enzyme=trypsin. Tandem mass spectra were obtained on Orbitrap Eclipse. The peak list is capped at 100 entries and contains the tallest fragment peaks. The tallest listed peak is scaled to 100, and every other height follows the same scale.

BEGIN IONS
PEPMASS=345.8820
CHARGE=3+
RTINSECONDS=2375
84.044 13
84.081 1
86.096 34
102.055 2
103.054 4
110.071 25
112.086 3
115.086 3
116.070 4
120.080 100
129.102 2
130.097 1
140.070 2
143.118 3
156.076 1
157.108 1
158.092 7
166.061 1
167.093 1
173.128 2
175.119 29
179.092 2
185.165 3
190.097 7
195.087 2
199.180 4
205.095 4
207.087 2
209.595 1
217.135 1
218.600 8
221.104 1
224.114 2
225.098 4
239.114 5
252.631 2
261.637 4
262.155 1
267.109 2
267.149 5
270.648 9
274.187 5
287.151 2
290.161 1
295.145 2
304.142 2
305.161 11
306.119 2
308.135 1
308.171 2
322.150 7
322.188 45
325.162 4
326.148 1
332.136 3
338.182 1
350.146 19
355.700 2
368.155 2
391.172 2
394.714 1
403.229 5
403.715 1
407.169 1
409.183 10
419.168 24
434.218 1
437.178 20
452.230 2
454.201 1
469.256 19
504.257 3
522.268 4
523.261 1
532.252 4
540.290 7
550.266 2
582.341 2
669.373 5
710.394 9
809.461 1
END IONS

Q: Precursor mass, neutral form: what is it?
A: Result 1034.624 Da; calc: (m/z − 1.00728) × 3.

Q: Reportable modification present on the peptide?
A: No, there is none to report.

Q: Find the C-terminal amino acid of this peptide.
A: Residue: arginine (R).

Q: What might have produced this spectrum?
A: LLVGIHEVR (near certain, 99%)

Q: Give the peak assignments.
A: {"175.12": "y1 +R", "274.19": "y2 +V", "403.23": "y3 +E", "540.29": "y4 +H", "270.65": "y4²⁺", "710.39": "y6 +GI", "355.70": "y6²⁺", "809.46": "y7 +V", "157.11": "y1-H2O", "158.09": "y1-NH3", "523.26": "y4-NH3", "199.18": "a2", "308.17": "int. GIH", "84.04": "imm. E-H2O", "86.10": "imm. L/I", "102.06": "imm. E", "110.07": "imm. H", "112.09": "imm. R-NH3"}

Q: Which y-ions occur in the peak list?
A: y1, y2, y3, y4, y6 and y7.

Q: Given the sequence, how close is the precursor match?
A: The error is +0.5 ppm, given a calculated m/z of 345.8818.